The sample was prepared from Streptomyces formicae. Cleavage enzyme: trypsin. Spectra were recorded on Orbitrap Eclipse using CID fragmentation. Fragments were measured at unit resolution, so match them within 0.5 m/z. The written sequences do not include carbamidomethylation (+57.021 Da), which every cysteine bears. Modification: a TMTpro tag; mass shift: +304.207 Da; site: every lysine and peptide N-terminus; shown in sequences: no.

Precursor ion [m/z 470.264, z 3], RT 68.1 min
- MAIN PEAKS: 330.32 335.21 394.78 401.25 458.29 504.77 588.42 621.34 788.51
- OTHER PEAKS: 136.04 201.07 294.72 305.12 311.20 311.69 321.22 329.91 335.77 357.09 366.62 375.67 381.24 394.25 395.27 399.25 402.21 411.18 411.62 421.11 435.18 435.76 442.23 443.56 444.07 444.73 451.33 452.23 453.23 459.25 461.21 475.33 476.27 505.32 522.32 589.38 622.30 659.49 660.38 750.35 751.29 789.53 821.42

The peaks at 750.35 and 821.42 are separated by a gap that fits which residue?
Peak-to-peak difference 71.07; matches alanine (A), residue mass 71.04.

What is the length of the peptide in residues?
Its length is 10 residues.

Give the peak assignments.
401.25 (y3 +PER); 458.29 (y4 +G); 621.34 (y5 +Y); 311.20 (y5++); 750.35 (y6 +E); 375.67 (y6++); 821.42 (y7 +A); 411.18 (y7++); 475.33 (b2 +GI); 588.42 (b3 +L); 659.49 (b4 +A); 330.32 (b4++); 788.51 (b5 +E); 394.78 (b5++); 504.77 (b7++ +YG); 459.25 (y4 13C); 589.38 (b3 13C); 622.30 (y5 13C); 660.38 (b4 13C); 751.29 (y6 13C); 789.53 (b5 13C)

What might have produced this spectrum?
{"GILAEYGPER": "very high"}

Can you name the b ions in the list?
b2, b3, b4, b5 and b7.

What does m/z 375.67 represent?
The ion observed at m/z 375.67 is y6++. It represents the last 6 residues (EYGPER), charge 2+.